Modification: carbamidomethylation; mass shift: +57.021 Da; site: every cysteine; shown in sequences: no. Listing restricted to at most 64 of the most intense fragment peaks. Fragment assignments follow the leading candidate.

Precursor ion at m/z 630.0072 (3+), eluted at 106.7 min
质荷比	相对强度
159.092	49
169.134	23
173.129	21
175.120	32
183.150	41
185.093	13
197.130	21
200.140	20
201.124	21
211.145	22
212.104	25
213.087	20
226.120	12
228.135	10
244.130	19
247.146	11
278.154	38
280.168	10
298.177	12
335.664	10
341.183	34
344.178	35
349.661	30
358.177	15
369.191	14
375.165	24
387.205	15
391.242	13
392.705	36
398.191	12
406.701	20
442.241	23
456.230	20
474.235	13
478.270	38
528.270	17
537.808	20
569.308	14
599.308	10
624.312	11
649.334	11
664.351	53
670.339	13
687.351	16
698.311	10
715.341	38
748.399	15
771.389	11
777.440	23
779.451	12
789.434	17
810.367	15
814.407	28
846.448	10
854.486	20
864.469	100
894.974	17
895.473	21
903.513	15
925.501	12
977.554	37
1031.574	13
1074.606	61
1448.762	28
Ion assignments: 864.47 = y7, 1074.61 = y9, 664.35 = y5, 159.09 = Imm-W, 183.15 = int. PL-CO, 278.15 = y2, 715.34 = int. PDKPNY, 478.27 = y4, 977.55 = y8, 341.18 = int. PDK, 1448.76 = y12, 814.41 = b7, 212.10 = int. PN, 375.17 = int. PNY, 169.13 = a2, 777.44 = y6, 211.15 = int. PL, 201.12 = int. LS, 197.13 = b2, 173.13 = int. LS-CO, 895.47 = y15^2 13C, 537.81 = y9^2, 213.09 = int. PD, 244.13 = int. DK, 894.97 = y15^2, 387.21 = int. SLW, 369.19 = int. SLW-H2O, 391.24 = y3, 185.09 = int. PD-CO, 474.24 = int. SLWS, 298.18 = int. PLS, 280.17 = int. PLS-H2O, 846.45 = y14^2
Suggested sequence: VPDKPNYPLSLWSIMK
Confidence in the match: very high
Mods: none; Formula: C89H138N20O23S; Calculated mass: 1886.9964 Da; Matched intensity: 64%; Cleavages seen: 11 of 15; Order not shown by the fragments: D3-K4, P5-Y7, M15-K16

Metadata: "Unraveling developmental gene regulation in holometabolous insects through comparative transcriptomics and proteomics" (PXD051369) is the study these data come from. Species of origin: Bombyx mori. Protease for the digest: trypsin. Run on Orbitrap Exploris 480, fragmented with HCD.